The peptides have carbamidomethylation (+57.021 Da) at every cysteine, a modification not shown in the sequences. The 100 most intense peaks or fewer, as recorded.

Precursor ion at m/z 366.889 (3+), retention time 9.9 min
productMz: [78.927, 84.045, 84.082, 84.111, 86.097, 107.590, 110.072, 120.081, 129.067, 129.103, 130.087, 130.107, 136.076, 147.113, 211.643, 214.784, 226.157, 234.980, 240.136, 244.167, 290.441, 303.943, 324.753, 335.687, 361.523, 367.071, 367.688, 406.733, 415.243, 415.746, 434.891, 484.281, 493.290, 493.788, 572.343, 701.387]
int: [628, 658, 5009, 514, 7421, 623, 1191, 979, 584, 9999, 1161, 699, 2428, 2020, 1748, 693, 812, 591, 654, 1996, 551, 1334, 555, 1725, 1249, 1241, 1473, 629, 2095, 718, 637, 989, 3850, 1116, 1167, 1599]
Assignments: 147.113 -> y1, 244.167 -> y2, 572.343 -> y5, 701.387 -> y6, 415.243 -> y7(2+), 493.290 -> y9(2+), 129.103 -> y1-H2O, 130.087 -> y1-NH3, 226.157 -> y2-H2O, 406.733 -> y7-NH3(2+), 484.281 -> y9-H2O(2+), 84.045 -> E-H2O immonium, 84.082 -> K-NH3 immonium, 86.097 -> L/I immonium, 130.107 -> y1-H2O isotope, 415.746 -> y7(2+) isotope, 493.788 -> y9(2+) isotope
Proposed peptides:
  LGVKEEAKPK [99%]
Modifications: none; Elemental formula: C49H87N13O15; Calculated monoisotopic mass: 1097.6445 Da; Cleavages seen: 6 of 9; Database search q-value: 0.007; Protein match: Neurofilament heavy polypeptide (Nefh, P19246); Location: 973-982; Organism: Mus musculus

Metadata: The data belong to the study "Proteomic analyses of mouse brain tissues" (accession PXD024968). Sample: Mus musculus. Tissue proteins run briefly into an SDS-PAGE gel, single band excised, trypsin digested; label-free shotgun LC-MS/MS on a Q Exactive HF; Mascot search against mouse SwissProt. Digest: trypsin. The spectra come from Q Exactive HF, and fragmentation was by HCD.